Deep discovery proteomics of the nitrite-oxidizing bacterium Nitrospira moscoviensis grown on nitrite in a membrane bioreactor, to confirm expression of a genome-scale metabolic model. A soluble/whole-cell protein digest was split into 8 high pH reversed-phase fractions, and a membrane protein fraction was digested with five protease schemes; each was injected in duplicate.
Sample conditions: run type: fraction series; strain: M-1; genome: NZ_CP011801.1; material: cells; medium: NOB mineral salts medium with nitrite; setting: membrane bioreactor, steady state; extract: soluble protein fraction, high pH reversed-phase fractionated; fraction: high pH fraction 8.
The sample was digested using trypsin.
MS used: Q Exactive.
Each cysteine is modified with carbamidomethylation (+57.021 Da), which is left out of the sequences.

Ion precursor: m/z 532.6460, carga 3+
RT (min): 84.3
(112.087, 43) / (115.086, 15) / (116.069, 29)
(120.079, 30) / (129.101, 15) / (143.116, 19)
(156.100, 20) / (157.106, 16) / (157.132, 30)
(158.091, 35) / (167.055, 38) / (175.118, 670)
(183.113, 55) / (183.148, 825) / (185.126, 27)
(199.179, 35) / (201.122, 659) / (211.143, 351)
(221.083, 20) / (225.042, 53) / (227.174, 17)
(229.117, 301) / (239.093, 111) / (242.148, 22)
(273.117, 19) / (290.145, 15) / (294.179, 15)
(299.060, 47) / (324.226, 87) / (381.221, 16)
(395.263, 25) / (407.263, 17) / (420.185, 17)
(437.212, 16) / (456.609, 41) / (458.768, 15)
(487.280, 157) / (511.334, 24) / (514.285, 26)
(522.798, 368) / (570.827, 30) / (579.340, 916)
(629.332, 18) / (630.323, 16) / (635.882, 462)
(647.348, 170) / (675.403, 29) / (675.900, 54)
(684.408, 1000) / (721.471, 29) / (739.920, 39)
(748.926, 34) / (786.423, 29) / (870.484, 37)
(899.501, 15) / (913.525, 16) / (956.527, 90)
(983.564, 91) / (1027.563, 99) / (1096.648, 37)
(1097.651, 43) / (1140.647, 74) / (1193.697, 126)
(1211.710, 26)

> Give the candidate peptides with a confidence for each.
VEPILAGLRPLFDR, probability 99%

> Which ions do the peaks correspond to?
y12++ = 684.408, y10++ = 579.340, internal PI-CO = 183.148, y1 = 175.118, a2 = 201.122, y11++ = 635.882, y9++ = 522.798, internal PI = 211.143, b2 = 229.117, y5 = 647.348, y8++ = 487.280, y9-NH3 = 1027.563, y8-NH3 = 956.527, internal PIL = 324.226, y10-NH3 = 1140.647, y12-NH3++ = 675.900, imm R-NH3 = 112.087, y12+++ = 456.609, y13-H2O++ = 739.920, y1-NH3 = 158.091, internal IL-CO = 199.179, y13++ = 748.926, y10-NH3++ = 570.827, internal LA-CO = 157.132, imm F = 120.079, y12-H2O++ = 675.403, y6-NH3 = 786.423, internal LA = 185.126, y9-NH3++ = 514.285, internal PILA = 395.263, internal LAG = 242.148, y2-NH3 = 273.117, y5-H2O = 629.332, internal IL = 227.174, y3-NH3 = 420.185, y1-H2O = 157.106, y3 = 437.212, y5-NH3 = 630.323, y7-NH3 = 899.501, y2 = 290.145, y7++ = 458.768